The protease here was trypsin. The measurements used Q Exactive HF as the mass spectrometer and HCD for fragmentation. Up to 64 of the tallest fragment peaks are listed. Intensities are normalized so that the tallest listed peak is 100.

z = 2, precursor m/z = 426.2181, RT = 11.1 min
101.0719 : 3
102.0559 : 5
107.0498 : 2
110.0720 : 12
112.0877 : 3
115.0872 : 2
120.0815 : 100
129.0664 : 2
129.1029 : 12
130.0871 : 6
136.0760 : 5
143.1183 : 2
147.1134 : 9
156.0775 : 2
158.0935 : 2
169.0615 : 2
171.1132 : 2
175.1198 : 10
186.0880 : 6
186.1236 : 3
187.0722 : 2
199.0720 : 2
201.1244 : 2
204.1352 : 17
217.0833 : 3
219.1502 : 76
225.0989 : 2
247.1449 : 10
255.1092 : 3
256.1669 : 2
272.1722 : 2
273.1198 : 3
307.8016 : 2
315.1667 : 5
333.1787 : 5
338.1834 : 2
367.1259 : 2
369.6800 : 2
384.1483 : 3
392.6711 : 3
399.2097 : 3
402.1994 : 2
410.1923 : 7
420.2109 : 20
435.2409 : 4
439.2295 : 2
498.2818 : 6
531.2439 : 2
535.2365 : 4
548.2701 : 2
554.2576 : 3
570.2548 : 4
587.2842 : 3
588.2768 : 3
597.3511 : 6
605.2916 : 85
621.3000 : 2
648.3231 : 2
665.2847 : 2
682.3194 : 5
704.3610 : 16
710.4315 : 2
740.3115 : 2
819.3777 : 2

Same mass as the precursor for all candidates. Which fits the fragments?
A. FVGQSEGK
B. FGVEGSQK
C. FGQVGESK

Option A: FVGQSEGK. Count the b and y ions that match: 8 for A, 3 for B and 3 for C.

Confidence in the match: 99%
Fragment ions: 147.1134 = y1+, 204.1352 = y2+, 333.1787 = y3+, 420.2109 = y4+, 548.2701 = y5+, 605.2916 = y6+, 704.3610 = y7+, 247.1449 = b2+, 129.1029 = y1-H2O+, 130.0871 = y1-NH3+, 186.1236 = y2-H2O+, 315.1667 = y3-H2O+, 402.1994 = y4-H2O+, 531.2439 = y5-NH3+, 587.2842 = y6-H2O+, 219.1502 = a2+, 158.0935 = internal-GQ-CO, 169.0615 = internal-EG-H2O, 186.0880 = internal-GQ, 187.0722 = internal-EG, 199.0720 = internal-SE-H2O, 217.0833 = internal-SE, 255.1092 = internal-GQS-H2O, 273.1198 = internal-GQS, 101.0719 = immonium Q, 102.0559 = immonium E, 120.0815 = immonium F
Likely also present: AAIVVHSR, charge 2, m/z 426.76; its peaks: 175.1198 = y1+, 256.1669 = b3+, 399.2097 = y3+, 498.2818 = y4+, 597.3511 = y5+, 710.4315 = y6+